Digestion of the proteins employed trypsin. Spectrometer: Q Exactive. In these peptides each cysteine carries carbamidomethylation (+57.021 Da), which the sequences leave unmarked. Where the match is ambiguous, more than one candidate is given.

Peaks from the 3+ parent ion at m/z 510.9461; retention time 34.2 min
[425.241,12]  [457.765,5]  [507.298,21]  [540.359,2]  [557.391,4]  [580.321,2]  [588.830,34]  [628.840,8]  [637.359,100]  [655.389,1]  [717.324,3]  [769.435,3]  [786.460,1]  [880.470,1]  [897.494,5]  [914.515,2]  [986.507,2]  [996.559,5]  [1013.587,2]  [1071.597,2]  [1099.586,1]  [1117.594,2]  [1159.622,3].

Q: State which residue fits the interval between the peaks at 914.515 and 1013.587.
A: gap=99.072; residue=valine (V); residue mass=99.068

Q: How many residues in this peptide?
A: 12 amino acid residues.

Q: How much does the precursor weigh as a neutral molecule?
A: Subtract 1.00728 from the m/z and multiply the result by 3: 1529.816 Da.

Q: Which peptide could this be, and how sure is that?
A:
1. AWPYVQNDLRLR [0.99]

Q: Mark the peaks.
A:
mz,ion
425.241,y_10+++
457.765,y_7++
507.298,y_8++
540.359,y_4-NH3
557.391,y_4
580.321,y_9-NH3++
588.830,y_9++
628.840,y_10-NH3++
637.359,y_10++
655.389,y_5-NH3
717.324,int PYVQND
769.435,y_6-NH3
786.460,y_6
897.494,y_7-NH3
914.515,y_7
996.559,y_8-NH3
1013.587,y_8
1159.622,y_9-NH3